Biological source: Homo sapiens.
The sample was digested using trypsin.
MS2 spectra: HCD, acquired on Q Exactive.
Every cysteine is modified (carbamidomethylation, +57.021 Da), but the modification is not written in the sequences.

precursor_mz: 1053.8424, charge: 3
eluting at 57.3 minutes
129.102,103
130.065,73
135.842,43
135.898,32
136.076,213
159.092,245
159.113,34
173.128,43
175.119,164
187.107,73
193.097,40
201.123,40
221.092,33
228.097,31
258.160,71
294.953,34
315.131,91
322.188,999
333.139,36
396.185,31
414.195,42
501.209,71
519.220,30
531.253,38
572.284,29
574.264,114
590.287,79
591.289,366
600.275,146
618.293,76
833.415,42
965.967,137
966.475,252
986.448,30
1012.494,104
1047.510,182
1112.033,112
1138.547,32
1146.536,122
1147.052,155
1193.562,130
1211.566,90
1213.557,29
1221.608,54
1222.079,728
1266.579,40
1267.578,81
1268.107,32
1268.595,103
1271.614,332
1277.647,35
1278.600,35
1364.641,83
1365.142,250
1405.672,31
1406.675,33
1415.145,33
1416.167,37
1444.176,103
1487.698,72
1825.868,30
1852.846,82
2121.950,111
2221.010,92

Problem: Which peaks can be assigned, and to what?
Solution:
- 175.119: y1
- 322.188: y2
- 591.289: y5
- 833.415: y7
- 965.967: y16²⁺
- 1047.510: y17²⁺
- 1112.033: y18²⁺
- 1193.562: y19²⁺
- 1222.079: y20²⁺
- 1271.614: y21²⁺
- 1364.641: y22²⁺
- 1415.145: y23²⁺
- 187.107: b2
- 618.293: b6
- 574.264: y5-NH3
- 1213.557: y20-NH3²⁺
- 1406.675: y23-NH3²⁺
- 414.195: b5-H2O
- 600.275: b6-H2O
- 1211.566: b21-H2O²⁺
- 159.113: a2
- 193.097: internal GY-CO
- 221.092: internal GY
- 333.139: internal SSGT
- 136.076: immonium Y
- 159.092: immonium W
- 966.475: y16²⁺ iso1
- 1365.142: y22²⁺ iso1

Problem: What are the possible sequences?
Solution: VSSGTWVGYQ[Deamidated]YPGYRGYQYLLEPGDFR
Match confidence: 95%
Competing matches: none close

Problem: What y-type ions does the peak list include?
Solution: y1, y2, y5, y7, y16, y17, y18, y19, y20, y21, y22 and y23.

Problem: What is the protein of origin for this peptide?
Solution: Beta-crystallin B1 (CRYBB1, P53674), residues 188 to 214.

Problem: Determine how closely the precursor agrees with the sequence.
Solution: Since the calculated m/z is 1053.8331, the error works out to +8.8 ppm.